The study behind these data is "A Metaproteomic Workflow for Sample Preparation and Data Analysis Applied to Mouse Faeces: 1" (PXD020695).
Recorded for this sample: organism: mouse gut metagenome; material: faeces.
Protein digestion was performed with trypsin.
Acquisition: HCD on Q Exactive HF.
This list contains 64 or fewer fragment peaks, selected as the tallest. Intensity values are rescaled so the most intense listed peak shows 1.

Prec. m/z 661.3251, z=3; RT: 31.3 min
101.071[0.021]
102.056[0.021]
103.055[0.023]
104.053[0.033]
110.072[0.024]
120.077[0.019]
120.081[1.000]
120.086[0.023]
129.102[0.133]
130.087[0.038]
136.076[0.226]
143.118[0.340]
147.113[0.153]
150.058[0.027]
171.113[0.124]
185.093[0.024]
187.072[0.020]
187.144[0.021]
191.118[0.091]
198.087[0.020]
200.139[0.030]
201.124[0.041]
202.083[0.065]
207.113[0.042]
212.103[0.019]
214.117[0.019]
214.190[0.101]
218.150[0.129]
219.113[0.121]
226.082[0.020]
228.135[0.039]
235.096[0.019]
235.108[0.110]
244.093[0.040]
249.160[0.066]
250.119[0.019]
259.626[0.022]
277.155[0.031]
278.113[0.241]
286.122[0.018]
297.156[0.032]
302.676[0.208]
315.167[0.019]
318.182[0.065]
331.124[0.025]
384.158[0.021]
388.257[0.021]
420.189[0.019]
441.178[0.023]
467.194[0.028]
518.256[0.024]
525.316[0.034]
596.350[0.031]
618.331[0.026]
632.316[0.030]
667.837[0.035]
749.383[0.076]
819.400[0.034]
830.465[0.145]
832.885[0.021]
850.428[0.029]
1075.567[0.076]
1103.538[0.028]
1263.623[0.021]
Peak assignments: 102.056 [imm(E)] | 104.053 [imm(M)] | 110.072 [imm(H)] | 120.081 [imm(F)] | 129.102 [y(1)-H2O+] | 130.087 [y(1)-NH3+] | 143.118 [a(2)+] | 147.113 [y(1)+] | 171.113 [b(2)+] | 200.139 [y(2)-H2O+] | 201.124 [y(2)-NH3+] | 202.083 [internal SN] | 207.113 [internal FS-CO] | 218.150 [y(2)+] | 226.082 [internal NE-H2O] | 235.108 [internal FS] | 244.093 [internal NE] | 318.182 [b(3)+] | 331.124 [internal SNE] | 388.257 [y(4)+] | 525.316 [y(5)+] | 596.350 [y(6)+] | 632.316 [y(13)++] | 667.837 [y(14)++] | 830.465 [y(8)+] | 832.885 [y(17)++] | 1075.567 [y(11)+] | 1263.623 [y(13)+]
Likeliest peptide: GLFSNEAGMGSTPHAHAVAK
ID confidence: high, 99%
Calculated mass: 1980.9476 Da; Error: +3.0 ppm; Bonds covered: 11 of 19; Order not fixed by the main ion series: G1-L2, S4-E6, G8-M9, G10-T12, P13-H14, A17-V18